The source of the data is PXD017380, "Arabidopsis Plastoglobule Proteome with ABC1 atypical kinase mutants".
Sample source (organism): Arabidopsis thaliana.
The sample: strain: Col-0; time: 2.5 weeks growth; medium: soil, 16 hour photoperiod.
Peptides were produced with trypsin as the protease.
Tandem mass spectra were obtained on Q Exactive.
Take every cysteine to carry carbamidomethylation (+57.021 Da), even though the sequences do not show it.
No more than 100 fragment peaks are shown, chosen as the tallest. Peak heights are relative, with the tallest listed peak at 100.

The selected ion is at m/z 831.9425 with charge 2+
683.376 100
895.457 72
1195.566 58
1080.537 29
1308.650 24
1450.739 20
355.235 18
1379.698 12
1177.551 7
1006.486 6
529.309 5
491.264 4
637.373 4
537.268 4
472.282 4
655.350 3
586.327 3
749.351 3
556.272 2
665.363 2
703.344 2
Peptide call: LVAAIDGQPDPGGPT[Formyl]VK [0.85]
Modifications: formylation on T15
Monoisotopic mass: 1661.8625 Da
Error: +4.8 ppm
Intensity explained: 95%
Bonds covered: 10 of 16
Neutral mass: 1661.870 Da
Stretches of unproven order: L1-V2, G7-Q8, P9-D10, P14-K17
Annotation:
| m/z | ion |
|---|---|
| 472.282 | y4 |
| 529.309 | y5 |
| 586.327 | y6 |
| 683.376 | y7 |
| 895.457 | y9 |
| 1080.537 | y11 |
| 1195.566 | y12 |
| 1308.650 | y13 |
| 1379.698 | y14 |
| 1450.739 | y15 |
| 355.235 | b4 |
| 665.363 | y7-H2O |
| 1006.486 | y10-NH3 |
| 1177.551 | y12-H2O |
| 537.268 | PGGPT[Formyl]V internal |